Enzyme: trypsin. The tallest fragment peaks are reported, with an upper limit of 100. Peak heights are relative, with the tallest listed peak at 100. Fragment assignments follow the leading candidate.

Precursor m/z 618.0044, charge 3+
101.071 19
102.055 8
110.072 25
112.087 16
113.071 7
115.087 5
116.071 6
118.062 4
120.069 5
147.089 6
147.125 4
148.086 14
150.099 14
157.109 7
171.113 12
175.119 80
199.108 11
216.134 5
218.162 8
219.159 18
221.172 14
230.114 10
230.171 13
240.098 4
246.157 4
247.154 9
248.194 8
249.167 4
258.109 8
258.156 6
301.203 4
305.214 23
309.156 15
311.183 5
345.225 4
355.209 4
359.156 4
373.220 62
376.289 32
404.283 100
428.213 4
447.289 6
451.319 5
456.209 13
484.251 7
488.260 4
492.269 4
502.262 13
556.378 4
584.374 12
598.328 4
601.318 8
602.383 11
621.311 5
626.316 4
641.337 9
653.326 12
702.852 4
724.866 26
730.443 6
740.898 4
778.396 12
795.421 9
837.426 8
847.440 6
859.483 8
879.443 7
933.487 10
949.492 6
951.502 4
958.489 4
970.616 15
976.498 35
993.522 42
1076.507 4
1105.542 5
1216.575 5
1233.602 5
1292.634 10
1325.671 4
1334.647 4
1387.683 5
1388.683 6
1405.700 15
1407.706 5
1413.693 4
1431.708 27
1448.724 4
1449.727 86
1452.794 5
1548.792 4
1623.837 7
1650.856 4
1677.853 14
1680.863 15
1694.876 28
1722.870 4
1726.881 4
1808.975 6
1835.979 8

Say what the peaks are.
175.119 y1; 373.220 y3; 502.262 y4; 795.421 y6; 993.522 y8; 1448.724 y12; 724.866 y12++; 404.283 b1; 602.383 b3; 730.443 b4; 859.483 b5; 157.109 y1-H2O; 258.156 y2-H2O; 355.209 y3-H2O; 484.251 y4-H2O; 641.337 y5-NH3; 778.396 y6-NH3; 879.443 y7-NH3; 976.498 y8-NH3; 488.260 y8-H2O++; 1105.542 y9-NH3; 1233.602 y10-NH3; 1334.647 y11-NH3; 1431.708 y12-NH3; 584.374 b3-H2O; 376.289 a1; 171.113 int PT-CO; 199.108 int PT; 230.114 int TQ; 240.098 int QE-H2O; 258.109 int QE; 359.156 int TQE; 456.209 int PTQE; 492.269 int PTHR; 621.311 int PTHRE; 101.071 imm. Q; 102.055 imm. E; 110.072 imm. H; 112.087 imm. R-NH3; 305.214 tag ion

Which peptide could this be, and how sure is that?
[TMTpro]-VPTQEPTHREPTR
P(correct): 0.99

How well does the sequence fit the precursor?
Calculated m/z 618.0047 implies an error of -0.5 ppm.